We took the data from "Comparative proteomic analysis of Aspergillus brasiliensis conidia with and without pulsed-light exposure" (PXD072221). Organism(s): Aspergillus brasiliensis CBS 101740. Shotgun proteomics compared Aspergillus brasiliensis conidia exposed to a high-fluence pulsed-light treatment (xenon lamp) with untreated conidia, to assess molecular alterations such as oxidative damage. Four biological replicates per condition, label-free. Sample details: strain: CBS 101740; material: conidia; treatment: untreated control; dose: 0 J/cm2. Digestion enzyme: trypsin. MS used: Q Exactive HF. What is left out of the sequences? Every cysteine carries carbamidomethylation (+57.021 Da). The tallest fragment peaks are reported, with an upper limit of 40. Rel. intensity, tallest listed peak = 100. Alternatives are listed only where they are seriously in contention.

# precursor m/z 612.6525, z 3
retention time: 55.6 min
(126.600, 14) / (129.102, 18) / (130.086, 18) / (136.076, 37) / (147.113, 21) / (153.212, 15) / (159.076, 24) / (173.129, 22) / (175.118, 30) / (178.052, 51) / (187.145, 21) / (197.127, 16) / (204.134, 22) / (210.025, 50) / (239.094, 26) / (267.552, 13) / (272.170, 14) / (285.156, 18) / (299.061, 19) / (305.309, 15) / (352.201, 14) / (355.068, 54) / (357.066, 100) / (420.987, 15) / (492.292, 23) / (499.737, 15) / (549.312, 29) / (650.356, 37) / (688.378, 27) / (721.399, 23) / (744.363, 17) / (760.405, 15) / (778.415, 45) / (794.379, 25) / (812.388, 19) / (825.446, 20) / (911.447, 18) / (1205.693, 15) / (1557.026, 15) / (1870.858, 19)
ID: SSLGGHTATVFGATGFLGR (confidence 90%)
Modified residues: none
Elemental formula: C81H126N24O25
Intensity explained: 28%
Bonds covered: 8 of 18
Source protein: NAD-dependent epimerase/dehydratase domain-containing protein (ASPBRDRAFT_40890, A0A1L9UNK9)
Protein positions: 41-59
Species: Aspergillus brasiliensis
Observed mass: 1834.936 Da
Residues whose order the peaks leave open: S1-T9, F16-G18
Annotation: 175.118: y1, 492.292: y4, 549.312: y5, 650.356: y6, 721.399: y7, 778.415: y8, 812.388: b9, 911.447: b10, 352.201: y7-H2O++, 760.405: y8-H2O, 794.379: b9-H2O